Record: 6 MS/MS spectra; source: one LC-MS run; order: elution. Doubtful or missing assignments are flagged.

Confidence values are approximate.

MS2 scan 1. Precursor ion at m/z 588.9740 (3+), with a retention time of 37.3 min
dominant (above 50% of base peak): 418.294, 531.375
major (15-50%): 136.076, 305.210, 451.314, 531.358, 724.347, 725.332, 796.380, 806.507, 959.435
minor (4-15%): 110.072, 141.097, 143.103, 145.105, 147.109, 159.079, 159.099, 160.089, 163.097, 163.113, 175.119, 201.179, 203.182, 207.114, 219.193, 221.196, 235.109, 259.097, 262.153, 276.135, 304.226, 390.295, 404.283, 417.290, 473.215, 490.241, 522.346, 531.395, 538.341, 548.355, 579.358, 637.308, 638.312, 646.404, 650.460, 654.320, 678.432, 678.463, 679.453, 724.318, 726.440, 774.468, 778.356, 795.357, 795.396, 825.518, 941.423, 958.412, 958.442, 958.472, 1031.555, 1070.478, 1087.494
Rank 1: (itraq8)-LIFQYASFNNSR as its M+1 isotope
Estimated probability: 0.85
Explained peaks:
- imm Y, 136.076
- y1, 175.119
- y2, 262.153
- a1, 390.295
- b1, 418.294
- y4-NH3, 473.215
- y4, 490.241
- b2, 531.375
- y5, 637.308
- y5 isotope, 638.312
- a3, 650.460
- y6, 724.347
- y7-NH3, 778.356
- b4, 806.507
- y8-NH3, 941.423
- y8, 958.442

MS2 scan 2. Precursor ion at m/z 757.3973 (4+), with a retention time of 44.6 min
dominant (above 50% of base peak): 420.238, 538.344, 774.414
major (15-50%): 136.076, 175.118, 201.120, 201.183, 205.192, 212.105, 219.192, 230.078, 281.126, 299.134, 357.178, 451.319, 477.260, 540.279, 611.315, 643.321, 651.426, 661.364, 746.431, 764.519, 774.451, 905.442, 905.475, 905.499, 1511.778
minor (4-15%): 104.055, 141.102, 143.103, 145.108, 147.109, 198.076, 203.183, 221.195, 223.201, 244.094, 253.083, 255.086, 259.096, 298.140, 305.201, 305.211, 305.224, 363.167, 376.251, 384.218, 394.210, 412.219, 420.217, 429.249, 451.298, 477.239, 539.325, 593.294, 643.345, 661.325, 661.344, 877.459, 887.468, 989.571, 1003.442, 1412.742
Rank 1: (itraq8)-N(deam)GPSLMPGGSLQAYNNIQDILSK(itraq8)
Estimated probability: 0.90
Explained peaks:
- imm M, 104.055
- imm Y, 136.076
- int(PGGS), 299.134
- tag ion, 305.211
- int(IQD), 357.178
- int(QAY), 363.167
- int(PGGSL), 412.219
- b1, 420.238
- y1, 451.319
- b2, 477.260
- y2, 538.344
- int(PGGSLQ), 540.279
- b4-H2O, 643.345
- y3, 651.426
- b4, 661.344
- y4, 764.519
- b6-H2O, 887.468
- b6, 905.475

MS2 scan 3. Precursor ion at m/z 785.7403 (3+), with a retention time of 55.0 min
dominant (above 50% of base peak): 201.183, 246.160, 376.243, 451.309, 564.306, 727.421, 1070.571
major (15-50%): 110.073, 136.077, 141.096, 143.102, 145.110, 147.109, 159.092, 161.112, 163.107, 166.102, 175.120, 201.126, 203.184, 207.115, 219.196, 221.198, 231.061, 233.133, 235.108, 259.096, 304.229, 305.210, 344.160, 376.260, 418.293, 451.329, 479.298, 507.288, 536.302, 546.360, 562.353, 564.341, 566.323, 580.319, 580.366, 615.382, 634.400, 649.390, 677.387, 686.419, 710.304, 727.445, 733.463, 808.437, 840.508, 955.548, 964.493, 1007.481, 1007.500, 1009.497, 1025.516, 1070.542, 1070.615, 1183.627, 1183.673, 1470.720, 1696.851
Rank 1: (itraq8)-AMGIM(ox)NSFIN(deam)DIFEK(itraq8)
Estimated probability: 0.95
Explained peaks:
- tag ion, 305.210
- b1, 376.243
- y1, 451.309
- a2, 479.298
- b2, 507.288
- y2-H2O, 562.353
- b3, 564.306
- y2, 580.366
- b4, 677.387
- y3, 727.421
- y4, 840.508
- y5, 955.548
- b7-H2O, 1007.500
- b7, 1025.516
- y6, 1070.571
- y7, 1183.673

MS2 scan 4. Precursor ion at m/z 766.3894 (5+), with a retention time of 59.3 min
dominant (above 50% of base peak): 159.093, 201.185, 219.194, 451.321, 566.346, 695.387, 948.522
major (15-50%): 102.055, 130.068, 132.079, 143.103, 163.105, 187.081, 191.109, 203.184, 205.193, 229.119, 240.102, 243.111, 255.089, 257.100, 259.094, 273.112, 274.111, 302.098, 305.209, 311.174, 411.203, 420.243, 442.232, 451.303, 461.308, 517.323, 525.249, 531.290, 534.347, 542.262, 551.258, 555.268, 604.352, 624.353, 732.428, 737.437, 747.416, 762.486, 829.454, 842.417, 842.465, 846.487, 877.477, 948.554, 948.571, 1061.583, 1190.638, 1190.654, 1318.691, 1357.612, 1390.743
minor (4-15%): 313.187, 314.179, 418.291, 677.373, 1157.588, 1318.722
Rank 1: TK(itraq8)IDDAIEQAIQWLDANQLAEADEFEDK(itraq8)
Estimated probability: 0.90
Protein: Heat shock cognate 70 kDa protein (Ahy_A04g017187, A0A445DA98)
Explained peaks:
- imm E, 102.055
- imm W, 159.093
- int(DDA), 302.098
- int(QAI), 313.187
- int(AIEQ), 442.232
- y1, 451.321
- b2-NH3, 517.323
- b2, 534.347
- y2, 566.346
- y3-H2O, 677.373
- y3, 695.387
- y4, 842.465
- b5, 877.477
- b6, 948.522
- b8, 1190.654
- b9, 1318.722

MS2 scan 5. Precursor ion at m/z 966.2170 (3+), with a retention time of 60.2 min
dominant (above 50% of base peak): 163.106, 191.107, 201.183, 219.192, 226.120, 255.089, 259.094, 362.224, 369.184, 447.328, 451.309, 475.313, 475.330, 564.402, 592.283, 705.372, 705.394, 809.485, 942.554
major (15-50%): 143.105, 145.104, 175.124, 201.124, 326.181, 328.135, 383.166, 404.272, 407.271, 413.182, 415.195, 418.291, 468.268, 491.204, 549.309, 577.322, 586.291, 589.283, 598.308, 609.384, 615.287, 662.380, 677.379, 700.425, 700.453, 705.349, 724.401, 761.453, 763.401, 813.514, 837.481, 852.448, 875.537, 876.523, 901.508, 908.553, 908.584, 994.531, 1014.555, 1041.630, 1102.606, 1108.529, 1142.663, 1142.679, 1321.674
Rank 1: (itraq8)-GLPQIEVTFDIDANGIVTVSAK(itraq8) as its M+1 isotope
Estimated probability: 0.75
Close rivals: (itraq8)-GLPQIEVTFDIDAN(deam)GIVTVSAK(itraq8) [0.15]
A deamidated peptide is hard to tell from a heavier isotope of the unmodified one.
Explained peaks (first sequence):
- a2, 447.328
- y1, 451.309
- b2, 475.313
- y3, 609.384
- b4, 700.425
- b5, 813.514
- y6, 908.584
- b6, 942.554
- b7, 1041.630
- b8, 1142.679

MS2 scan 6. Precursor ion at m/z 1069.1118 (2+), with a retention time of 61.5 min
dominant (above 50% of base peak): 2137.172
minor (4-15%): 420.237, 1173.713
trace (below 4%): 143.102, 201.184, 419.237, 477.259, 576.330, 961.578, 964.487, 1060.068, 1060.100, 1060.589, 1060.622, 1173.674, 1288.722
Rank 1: (itraq8)-N(deam)GVTATDLVLTVTQMLR
Estimated probability: 0.90
Explained peaks:
- y3, 419.237
- b1, 420.237
- b2, 477.259
- b3, 576.330
- b7, 964.487
- precursor-H2O 2+, 1060.100
- precursor-NH3 2+, 1060.589
- y9, 1060.622
- y10, 1173.713
- y11, 1288.722
- precursor, 2137.172

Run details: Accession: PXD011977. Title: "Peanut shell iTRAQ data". The sample is from Arachis hypogaea. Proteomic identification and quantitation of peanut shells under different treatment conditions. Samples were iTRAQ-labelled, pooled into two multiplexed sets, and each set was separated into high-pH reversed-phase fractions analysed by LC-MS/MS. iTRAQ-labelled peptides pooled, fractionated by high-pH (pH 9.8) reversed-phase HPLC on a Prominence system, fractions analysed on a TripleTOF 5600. The sample: run type: fraction series; material: shell; extract: high-pH reversed-phase peptide fraction; itraq channels: mixed treatment conditions. The protein sample was treated with trypsin for digestion. Mass spectrometer used: TripleTOF 5600.